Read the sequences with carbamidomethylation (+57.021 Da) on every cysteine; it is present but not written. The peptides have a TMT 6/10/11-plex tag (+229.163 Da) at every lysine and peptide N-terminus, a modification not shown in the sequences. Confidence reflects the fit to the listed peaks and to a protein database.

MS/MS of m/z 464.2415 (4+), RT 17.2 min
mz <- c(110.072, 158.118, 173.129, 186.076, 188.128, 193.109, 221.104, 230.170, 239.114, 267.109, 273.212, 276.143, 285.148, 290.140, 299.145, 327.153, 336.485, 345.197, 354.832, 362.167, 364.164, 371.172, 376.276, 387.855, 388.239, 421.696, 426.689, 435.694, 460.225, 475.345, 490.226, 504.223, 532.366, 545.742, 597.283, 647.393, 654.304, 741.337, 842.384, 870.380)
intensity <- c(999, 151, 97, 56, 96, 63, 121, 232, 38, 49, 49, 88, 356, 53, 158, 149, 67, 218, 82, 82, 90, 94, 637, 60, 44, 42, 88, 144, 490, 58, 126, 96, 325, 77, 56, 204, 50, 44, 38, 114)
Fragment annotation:
376.276,y1
475.345,y2
532.366,y3
647.393,y4
345.197,b1
460.225,b2
597.283,b3
299.145,b3 2+
654.304,b4
741.337,b5
371.172,b5 2+
870.380,b6
435.694,b6 2+
504.223,b7 2+
336.485,b7 3+
290.140,b3-H2O 2+
362.167,b5-H2O 2+
426.689,b6-H2O 2+
545.742,b8-H2O 2+
842.384,a6
221.104,int HT-H2O
239.114,int HT
267.109,int EH
110.072,imm(H)
230.170,tag ion
First choice: DDHGSEHTVDGVK (secure, 99%)
Monoisotopic mass: 1852.9321 Da
Explained intensity: 75%
Species: Mus musculus
Observed mass: 1852.937 Da

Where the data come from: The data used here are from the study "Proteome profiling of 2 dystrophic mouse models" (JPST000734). The sample material stems from Mus musculus. Sample conditions: strain: C57BL/6 background; material: tibialis anterior muscle; health: mixed: healthy and Duchenne muscular dystrophy models; multiplexed genotypes: wild type, mdx, mdx52 (3 mice each); fraction: IEF fraction 47. Proteins were cut into peptides with trypsin. Note that the data were acquired on Q Exactive with HCD fragmentation.